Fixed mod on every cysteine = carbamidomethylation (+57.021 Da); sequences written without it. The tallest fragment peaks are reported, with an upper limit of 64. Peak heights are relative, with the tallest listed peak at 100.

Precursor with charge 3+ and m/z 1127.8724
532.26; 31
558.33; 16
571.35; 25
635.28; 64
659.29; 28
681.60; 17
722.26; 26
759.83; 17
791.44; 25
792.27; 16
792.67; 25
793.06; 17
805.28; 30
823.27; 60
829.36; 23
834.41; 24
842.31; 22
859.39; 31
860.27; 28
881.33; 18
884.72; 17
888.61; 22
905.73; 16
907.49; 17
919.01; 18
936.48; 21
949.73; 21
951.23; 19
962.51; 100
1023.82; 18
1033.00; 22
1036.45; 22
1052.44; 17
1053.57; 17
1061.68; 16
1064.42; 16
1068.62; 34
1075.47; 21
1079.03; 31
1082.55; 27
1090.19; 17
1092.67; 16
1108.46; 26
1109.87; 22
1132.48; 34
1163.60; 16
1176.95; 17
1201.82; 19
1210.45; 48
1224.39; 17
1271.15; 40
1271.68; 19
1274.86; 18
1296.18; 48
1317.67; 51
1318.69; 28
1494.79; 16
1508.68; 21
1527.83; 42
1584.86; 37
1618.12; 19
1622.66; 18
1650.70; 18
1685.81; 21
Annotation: 962.51 (y11), 635.28 (y7), 823.27 (b8), 1317.67 (y15), 1296.18 (b26++), 1210.45 (b24++), 1527.83 (y17), 1271.15 (y27-H2O++), 1584.86 (y18), 1132.48 (y13), 805.28 (b8-H2O), 1318.69 (y15 iso1), 1082.55 (a10), 791.44 (y9), 834.41 (y19-H2O++), 1033.00 (b20++), 1508.68 (b14), 1685.81 (y19), 1075.47 (y12), 1201.82 (b24-H2O++), 919.01 (b18-H2O++), 793.06 (y18++), 792.27 (y9 iso1), 1061.68 (b21++)
Putative peptide: TPGHPEFGWTP(ox)GVESTTGPLGQGIGNGVGM(ox)AAAAK 20%; TP(ox)GHPEFGWTPGVESTTGPLGQGIGNGVGM(ox)AAAAK 15%
The fragments leave the site open.
Precursor neutral mass: 3380.595 Da

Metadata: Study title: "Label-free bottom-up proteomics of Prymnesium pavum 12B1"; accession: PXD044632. The sample originates from Prymnesium parvum. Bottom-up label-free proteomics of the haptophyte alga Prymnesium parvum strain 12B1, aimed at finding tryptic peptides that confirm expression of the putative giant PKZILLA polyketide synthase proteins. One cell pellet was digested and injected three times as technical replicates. Recorded for this sample: strain: 12B1; material: lyophilized cell pellet; extract: tryptic peptides (urea/SDS lysate). The proteins were cleaved with trypsin. Fragmentation: CID; instrument: Orbitrap Fusion. Expect fragment mass errors of up to 0.5 m/z.